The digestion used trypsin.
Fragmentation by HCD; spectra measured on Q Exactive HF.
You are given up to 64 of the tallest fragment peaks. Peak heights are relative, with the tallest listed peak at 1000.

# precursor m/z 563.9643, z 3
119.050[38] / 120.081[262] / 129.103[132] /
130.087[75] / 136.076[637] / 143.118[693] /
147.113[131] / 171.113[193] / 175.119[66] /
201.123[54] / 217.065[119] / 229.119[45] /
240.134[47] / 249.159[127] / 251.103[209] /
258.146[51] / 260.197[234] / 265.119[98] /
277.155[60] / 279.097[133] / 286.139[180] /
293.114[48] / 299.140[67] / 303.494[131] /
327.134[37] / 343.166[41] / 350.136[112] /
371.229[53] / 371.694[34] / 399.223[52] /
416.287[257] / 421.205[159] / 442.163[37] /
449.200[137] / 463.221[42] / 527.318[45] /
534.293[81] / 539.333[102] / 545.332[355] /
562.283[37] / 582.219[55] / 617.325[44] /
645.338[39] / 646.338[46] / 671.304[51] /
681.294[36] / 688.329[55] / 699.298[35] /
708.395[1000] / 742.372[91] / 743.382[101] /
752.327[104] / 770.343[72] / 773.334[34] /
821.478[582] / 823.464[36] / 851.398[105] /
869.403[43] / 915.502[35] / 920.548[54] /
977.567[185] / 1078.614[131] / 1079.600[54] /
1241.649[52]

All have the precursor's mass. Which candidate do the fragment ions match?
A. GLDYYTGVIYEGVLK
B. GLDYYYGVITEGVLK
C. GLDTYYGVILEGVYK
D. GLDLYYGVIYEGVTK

The peptide is GLDYYTGVIYEGVLK (A). Tally of matched b and y ions: 14 for A, 8 for B, 9 for C and 6 for D.

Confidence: 99%
Assigned peaks:
147.113,y1
260.197,y2
416.287,y4
545.332,y5
708.395,y6
821.478,y7
920.548,y8
977.567,y9
1078.614,y10
171.113,b2
286.139,b3
449.200,b4
770.343,b7
869.403,b8
129.103,y1-H2O
130.087,y1-NH3
527.318,y5-H2O
752.327,b7-H2O
851.398,b8-H2O
143.118,a2
258.146,a3
421.205,a4
201.123,LD-CO internal
229.119,LD internal
249.159,IY-CO internal
251.103,DY-CO internal
265.119,YT internal
277.155,IY internal
279.097,DY internal
293.114,YE internal
299.140,YY-CO internal
327.134,YY internal
350.136,YEG internal
371.229,TGVI internal
399.223,EGVL internal
442.163,DYY internal
463.221,IYEG internal
136.076,Y immonium